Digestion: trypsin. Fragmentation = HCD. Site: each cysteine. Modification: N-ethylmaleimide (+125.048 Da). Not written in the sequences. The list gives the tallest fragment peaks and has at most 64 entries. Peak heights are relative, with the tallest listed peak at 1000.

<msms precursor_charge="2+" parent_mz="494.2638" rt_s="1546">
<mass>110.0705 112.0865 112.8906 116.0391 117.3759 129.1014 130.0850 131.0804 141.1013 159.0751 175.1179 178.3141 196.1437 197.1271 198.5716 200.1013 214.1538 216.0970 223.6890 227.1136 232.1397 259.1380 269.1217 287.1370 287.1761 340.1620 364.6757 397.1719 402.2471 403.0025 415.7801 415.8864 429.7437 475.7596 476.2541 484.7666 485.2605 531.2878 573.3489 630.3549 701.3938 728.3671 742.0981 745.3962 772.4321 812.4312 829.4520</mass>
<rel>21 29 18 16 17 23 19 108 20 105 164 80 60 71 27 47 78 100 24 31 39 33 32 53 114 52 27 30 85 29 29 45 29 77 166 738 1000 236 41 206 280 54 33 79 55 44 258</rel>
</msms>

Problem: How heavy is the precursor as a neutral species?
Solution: 986.513 Da. Working: subtract the proton mass 1.00728 from the m/z, then multiply by 2.

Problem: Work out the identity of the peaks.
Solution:
m/z 175.1179: y1
m/z 232.1397: y2
m/z 402.2471: y4
m/z 531.2878: y5
m/z 630.3549: y6
m/z 701.3938: y7
m/z 772.4321: y8
m/z 829.4520: y9
m/z 159.0751: b2
m/z 216.0970: b3
m/z 287.1370: b4
m/z 812.4312: y9-NH3
m/z 269.1217: b4-H2O
m/z 340.1620: b5-H2O
m/z 131.0804: a2
m/z 259.1380: a4
m/z 485.2605: precursor-H2O++
m/z 200.1013: int AGA
m/z 112.0865: Imm-R-NH3

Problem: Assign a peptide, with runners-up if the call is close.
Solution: SAGAAVEAVGR
Match confidence: 99%
Runners-up: none close

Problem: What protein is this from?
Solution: RHTO0S12e00144g1_1 (RHTO0S_12e00144g, A0A061BDY3, Rhodotorula toruloides), residues 223 to 233; the same sequence is also encoded elsewhere (other genes: 2).